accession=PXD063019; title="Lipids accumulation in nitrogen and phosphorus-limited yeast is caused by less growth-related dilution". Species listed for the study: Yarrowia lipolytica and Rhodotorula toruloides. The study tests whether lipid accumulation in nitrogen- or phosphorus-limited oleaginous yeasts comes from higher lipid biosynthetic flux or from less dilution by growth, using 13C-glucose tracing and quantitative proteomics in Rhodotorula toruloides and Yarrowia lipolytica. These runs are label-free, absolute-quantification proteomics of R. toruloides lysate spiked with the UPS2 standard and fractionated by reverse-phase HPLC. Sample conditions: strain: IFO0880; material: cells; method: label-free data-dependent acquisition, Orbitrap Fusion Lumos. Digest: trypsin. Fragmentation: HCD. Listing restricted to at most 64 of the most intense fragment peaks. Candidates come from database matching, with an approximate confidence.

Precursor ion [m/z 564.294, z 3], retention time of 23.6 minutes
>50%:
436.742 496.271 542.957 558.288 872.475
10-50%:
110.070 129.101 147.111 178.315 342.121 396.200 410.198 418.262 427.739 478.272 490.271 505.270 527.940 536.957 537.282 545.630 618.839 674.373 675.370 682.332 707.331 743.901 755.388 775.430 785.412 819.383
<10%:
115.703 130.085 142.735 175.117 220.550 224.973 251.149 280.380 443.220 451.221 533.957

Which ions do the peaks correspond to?
  147.111 y1 +K
  418.262 y4 +GTL
  674.373 y6 +QQ
  775.430 y7 +T
  872.475 y8 +P
  436.742 y8^2
  505.270 y9^2 +H
  618.839 y11^2 +LN
  675.370 y12^2 +L
  743.901 y13^2 +H
  342.121 b3 +M[+15.9949]GH
  682.332 b6 +LLN
  819.383 b7 +H
  410.198 b7^2
  129.101 y1-H2O
  130.085 y1-NH3
  427.739 y8-H2O^2
  496.271 y9-H2O^2
  755.388 b7-CH4SO
  707.331 b13-H2O^2
  542.957 precursor-CH4SO^3
  558.288 precursor-H2O^3
  251.149 int(HL)
  478.272 int(HLLN)
  110.070 imm H

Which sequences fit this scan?
M[+15.9949]GHLLNHPTQQGTLK
Reliability: near certain, 99%
Alternative assignments: nothing close

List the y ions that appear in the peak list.
y1, y4, y6, y7, y8, y9, y11, y12 and y13.

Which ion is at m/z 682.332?
The ion b6 gives the peak at m/z 682.332; it corresponds to the first 6 residues (MGHLLN), charge 1+.

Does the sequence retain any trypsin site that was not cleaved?
No missed cleavages.

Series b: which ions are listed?
b3, b6 and b7.